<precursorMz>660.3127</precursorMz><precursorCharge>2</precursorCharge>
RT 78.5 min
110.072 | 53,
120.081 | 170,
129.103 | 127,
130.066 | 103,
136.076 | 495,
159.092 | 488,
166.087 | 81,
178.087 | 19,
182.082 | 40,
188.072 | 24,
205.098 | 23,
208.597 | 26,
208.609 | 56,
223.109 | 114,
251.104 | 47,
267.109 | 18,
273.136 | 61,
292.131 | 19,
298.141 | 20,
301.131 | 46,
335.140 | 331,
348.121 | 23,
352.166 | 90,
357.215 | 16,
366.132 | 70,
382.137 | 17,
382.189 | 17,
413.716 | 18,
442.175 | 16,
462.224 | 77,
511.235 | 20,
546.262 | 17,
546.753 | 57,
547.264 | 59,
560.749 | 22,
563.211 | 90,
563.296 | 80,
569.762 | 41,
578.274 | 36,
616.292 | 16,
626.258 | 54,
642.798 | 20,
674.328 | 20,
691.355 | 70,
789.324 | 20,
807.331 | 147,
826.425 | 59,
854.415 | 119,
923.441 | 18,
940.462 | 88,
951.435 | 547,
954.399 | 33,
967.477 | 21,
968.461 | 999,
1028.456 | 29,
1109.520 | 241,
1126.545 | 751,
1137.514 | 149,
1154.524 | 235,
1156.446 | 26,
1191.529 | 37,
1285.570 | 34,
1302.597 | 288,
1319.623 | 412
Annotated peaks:
166.087,y1 +F
352.166,y2 +W
1028.456,y7
1191.529,y8 +Y
563.296,b4
691.355,b5 +Q
854.415,b6 +Y
968.461,b7 +N
1154.524,b8 +W
546.262,b4-NH3
674.328,b5-NH3
951.435,b7-NH3
1137.514,b8-NH3
826.425,a6
940.462,a7
1126.545,a8
1319.623,precursor
273.136,internal NW-CO
292.131,internal QY
301.131,internal NW
120.081,Imm-F
136.076,Imm-Y
159.092,Imm-W
Peptide: KYRDQYNWF [0.99]
Modifications: none; Monoisotopic mass: 1318.6095 Da; Precursor error: +1.0 ppm; Matched intensity: 67%; Cleavages seen: 7 of 8; Species: Homo sapiens

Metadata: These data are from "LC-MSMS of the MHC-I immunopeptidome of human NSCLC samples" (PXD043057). organism=Homo sapiens. These peptides were analyzed without prior protease digestion. Run on orbitrap.